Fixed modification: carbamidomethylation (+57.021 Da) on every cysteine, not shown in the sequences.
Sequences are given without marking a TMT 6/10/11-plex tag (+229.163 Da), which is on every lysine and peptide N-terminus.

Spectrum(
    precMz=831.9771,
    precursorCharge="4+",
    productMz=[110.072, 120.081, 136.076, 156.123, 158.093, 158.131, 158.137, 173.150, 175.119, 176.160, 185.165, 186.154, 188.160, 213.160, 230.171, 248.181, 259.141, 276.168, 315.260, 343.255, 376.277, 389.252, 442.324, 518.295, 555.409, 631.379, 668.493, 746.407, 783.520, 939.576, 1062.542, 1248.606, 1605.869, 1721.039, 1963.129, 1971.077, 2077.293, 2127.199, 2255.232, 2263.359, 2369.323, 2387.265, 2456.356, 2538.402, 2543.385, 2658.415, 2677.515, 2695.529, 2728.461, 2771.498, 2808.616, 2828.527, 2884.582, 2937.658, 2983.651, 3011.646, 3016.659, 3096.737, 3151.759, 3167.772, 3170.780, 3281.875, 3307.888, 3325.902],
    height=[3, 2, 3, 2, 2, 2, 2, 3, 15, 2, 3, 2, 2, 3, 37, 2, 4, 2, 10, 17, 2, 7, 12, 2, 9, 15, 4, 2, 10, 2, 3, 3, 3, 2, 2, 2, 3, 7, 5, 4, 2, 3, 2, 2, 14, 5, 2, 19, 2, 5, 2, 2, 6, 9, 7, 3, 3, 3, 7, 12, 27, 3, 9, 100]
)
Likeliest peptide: IVLLDSSLEYKKGESQTDIEITR, 0.99
Modifications: only the fixed ones
Share of listed intensity explained: 38%
Bond coverage: 16 of 22
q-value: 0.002
Species: Homo sapiens
Marked peaks: 175.12 (y1); 276.17 (y2); 389.25 (y3); 518.30 (y4); 631.38 (y5); 746.41 (y6); 1062.54 (y9); 1248.61 (y11); 1605.87 (y12); 1963.13 (y13); 2255.23 (y15); 343.26 (b1); 442.32 (b2); 555.41 (b3); 668.49 (b4); 783.52 (b5); 2077.29 (b12); 2263.36 (b14); 158.09 (y1-17); 259.14 (y2-17); 939.58 (b7-18); 2677.52 (b18-17); 315.26 (a1); 136.08 (immonium Y); 230.17 (cleaved tag)

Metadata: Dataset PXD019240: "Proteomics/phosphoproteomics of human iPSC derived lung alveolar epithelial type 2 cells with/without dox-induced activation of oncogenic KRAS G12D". The sample was sourced from Homo sapiens. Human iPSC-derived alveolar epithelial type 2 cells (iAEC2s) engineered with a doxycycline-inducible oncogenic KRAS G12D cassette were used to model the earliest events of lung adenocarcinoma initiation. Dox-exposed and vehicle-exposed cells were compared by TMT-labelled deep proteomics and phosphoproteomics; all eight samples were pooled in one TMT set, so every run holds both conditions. Experimental condition: strain: iPSC line with NKX2-1 GFP and SFTPC tdTomato reporters; material: iPSC-derived alveolar epithelial type 2 cells; genotype: doxycycline-inducible KRAS G12D in AAVS1; extract: whole proteome; tmt mix: doxycycline vs vehicle. Protease: trypsin. Spectra were acquired on Q Exactive HF-X. Peaks come from MaxQuant's processed lists, in which most multiply charged fragments are given as 1+.